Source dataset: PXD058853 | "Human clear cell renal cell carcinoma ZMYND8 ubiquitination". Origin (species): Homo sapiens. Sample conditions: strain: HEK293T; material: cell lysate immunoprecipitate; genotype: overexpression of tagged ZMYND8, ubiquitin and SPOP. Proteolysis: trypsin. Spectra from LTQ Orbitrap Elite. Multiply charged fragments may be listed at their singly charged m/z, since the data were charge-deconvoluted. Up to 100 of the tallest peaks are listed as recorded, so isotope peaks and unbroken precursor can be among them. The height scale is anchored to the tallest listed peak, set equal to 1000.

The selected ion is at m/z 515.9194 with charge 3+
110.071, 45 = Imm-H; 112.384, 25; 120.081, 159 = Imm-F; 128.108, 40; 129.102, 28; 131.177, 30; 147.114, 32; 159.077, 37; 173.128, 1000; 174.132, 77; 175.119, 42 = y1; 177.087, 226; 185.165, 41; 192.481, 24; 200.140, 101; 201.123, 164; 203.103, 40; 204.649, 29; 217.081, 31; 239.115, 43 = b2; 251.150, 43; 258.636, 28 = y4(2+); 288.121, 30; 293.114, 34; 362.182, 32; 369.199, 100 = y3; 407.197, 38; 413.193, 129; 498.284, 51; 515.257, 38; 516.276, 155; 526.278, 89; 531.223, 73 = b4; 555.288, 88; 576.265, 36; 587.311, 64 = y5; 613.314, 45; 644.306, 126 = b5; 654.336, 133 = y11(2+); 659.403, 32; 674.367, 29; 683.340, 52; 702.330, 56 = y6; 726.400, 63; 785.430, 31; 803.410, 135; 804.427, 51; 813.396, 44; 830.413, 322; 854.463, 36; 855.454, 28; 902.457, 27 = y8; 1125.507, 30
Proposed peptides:
1. THYELVTDAFGHR	99%
Calculated monoisotopic mass: 1544.7372 Da | Precursor mass error: -0.5 ppm | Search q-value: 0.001